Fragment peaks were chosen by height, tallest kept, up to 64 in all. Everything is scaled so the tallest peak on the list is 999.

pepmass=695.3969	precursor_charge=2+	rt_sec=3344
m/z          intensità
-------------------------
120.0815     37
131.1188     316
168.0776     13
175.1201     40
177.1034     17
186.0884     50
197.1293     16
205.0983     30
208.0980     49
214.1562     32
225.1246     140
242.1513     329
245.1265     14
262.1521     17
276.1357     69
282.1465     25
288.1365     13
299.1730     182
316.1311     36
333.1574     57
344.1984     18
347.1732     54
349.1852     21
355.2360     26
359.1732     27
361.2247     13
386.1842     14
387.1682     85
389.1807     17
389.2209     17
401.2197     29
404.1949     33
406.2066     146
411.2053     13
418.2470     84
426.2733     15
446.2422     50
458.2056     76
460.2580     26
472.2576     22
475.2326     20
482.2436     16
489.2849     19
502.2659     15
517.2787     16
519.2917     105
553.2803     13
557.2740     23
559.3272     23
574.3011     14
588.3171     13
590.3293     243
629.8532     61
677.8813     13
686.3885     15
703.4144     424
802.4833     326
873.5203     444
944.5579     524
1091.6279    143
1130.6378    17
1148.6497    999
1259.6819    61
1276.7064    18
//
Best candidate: LQGFAAVLAIGSSR
Confidence: 99%
Theoretical neutral mass: 1388.7776 Da
Mass error: +1.2 ppm
Backbone bonds with an ion: 13 of 13
Fragment annotation: imm(F) at 120.0815, y1 at 175.1201, internal-GF-CO at 177.1034, internal-QG at 186.0884, internal-GF at 205.0983, a2 at 214.1562, b2-NH3 at 225.1246, b2 at 242.1513, y2-NH3 at 245.1265, y2 at 262.1521, internal-GFA at 276.1357, b3-NH3 at 282.1465, b3 at 299.1730, internal-QGF at 333.1574, internal-GFAA at 347.1732, y3 at 349.1852, internal-AAVL at 355.2360, y4-NH3 at 389.1807, internal-FAAV at 389.2209, internal-QGFA at 404.1949, y4 at 406.2066, a4 at 418.2470, b4 at 446.2422, a5 at 489.2849, y5-NH3 at 502.2659, b5 at 517.2787, y5 at 519.2917, b6 at 588.3171, y6 at 590.3293, y13-H2O²⁺ at 629.8532, precursor-H2O²⁺ at 686.3885, y7 at 703.4144, y8 at 802.4833, y9 at 873.5203, y10 at 944.5579, y11 at 1091.6279, y12-H2O at 1130.6378, y12 at 1148.6497, y13-NH3 at 1259.6819, y13 at 1276.7064

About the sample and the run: Protein cleavage by trypsin. Data were collected with HCD fragmentation on Orbitrap Exploris 480.